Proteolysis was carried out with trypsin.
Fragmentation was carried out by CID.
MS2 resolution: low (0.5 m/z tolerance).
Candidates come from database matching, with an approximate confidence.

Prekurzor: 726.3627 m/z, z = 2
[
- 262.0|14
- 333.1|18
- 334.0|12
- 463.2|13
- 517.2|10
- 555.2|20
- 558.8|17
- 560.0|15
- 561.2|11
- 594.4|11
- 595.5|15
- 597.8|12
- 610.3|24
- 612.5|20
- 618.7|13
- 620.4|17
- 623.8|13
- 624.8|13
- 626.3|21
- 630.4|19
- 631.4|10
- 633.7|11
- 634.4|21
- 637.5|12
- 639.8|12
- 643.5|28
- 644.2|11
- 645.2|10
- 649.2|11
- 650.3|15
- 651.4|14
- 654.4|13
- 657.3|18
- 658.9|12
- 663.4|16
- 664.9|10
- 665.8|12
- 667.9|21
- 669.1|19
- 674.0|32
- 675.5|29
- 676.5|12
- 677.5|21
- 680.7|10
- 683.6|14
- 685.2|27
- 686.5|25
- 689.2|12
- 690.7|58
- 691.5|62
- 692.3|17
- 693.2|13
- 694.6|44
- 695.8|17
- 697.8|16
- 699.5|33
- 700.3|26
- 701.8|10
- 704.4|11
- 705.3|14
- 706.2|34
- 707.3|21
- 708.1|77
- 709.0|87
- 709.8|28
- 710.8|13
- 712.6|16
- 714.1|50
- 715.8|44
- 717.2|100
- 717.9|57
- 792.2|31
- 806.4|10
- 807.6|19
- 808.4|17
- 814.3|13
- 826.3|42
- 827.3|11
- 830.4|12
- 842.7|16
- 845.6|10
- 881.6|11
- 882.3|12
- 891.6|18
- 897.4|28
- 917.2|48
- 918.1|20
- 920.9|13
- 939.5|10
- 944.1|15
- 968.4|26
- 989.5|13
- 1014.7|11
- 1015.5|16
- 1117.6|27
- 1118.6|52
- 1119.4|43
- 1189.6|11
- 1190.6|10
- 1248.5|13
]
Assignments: y4 at 463.2 | y5 +F at 610.3 | y7 +TD at 826.3 | y8 +A at 897.4 | y9 +A at 968.4 | y12²⁺ +IDA at 634.4 | b6 at 555.2 | b7 +A at 626.3 | b10 +TDF at 989.5 | b12 +C[+57.0215]V at 1248.5 | p-H2O²⁺ at 717.2 | y7 iso1 at 827.3
Sequences that fit:
1. LAIDAAATDFC[+57.0215]VGK [99%]
PTMs: carbamidomethylation on C11
Calculated monoisotopic mass: 1450.7126 Da
Precursor mass error: -1.2 ppm
Measured neutral mass: 1450.711 Da
Order not fixed by the main ion series: L1-A2, I3-A5, T8-D9, C11-V12, G13-K14